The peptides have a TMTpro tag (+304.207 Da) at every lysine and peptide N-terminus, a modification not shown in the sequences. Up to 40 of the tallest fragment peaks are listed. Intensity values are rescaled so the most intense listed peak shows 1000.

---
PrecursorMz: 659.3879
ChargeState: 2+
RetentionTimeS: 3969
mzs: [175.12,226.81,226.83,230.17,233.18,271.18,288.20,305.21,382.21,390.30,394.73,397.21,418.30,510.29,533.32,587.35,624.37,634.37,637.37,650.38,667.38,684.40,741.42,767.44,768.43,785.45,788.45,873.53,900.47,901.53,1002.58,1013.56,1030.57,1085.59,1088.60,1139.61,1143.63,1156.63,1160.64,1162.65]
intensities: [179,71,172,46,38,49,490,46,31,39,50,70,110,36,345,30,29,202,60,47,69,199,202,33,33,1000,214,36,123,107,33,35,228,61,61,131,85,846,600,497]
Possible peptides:
1) LDTPGLEIR	0.99
Calculated monoisotopic mass: 1316.7625 Da
Bond coverage: 8 of 8
Source protein: Penicillin-binding protein (Bd2460, Q6MKD9)
Position in protein: 149-157
Neutral mass: 1316.761 Da
Stretches of unproven order: none
Fragment ions: 785.45 is y7, 288.20 is y2, 533.32 is b2, 1030.57 is b7, 788.45 is b5, 634.37 is b3, 684.40 is y6, 175.12 is y1, 900.47 is y8, 418.30 is b1, 901.53 is b6, 397.21 is internal-PGLE, 667.38 is y6-NH3, 271.18 is y2-NH3, 650.38 is prec-H2O(2+), 305.21 is intact tag, 390.30 is a1, 510.29 is internal-PGLEI, 873.53 is a6, 767.44 is y7-H2O, 768.43 is y7-NH3, 1002.58 is a7, 587.35 is y5

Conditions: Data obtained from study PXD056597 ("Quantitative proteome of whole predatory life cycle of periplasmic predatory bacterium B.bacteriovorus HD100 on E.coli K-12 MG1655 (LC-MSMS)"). The sample was sourced from Bdellovibrio bacteriovorus HD100. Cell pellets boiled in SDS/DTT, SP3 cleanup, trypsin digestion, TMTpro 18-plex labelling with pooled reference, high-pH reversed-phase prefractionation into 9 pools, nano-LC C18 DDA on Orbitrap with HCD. Digestion was done with trypsin. Mass spectrometer: Orbitrap Fusion Lumos.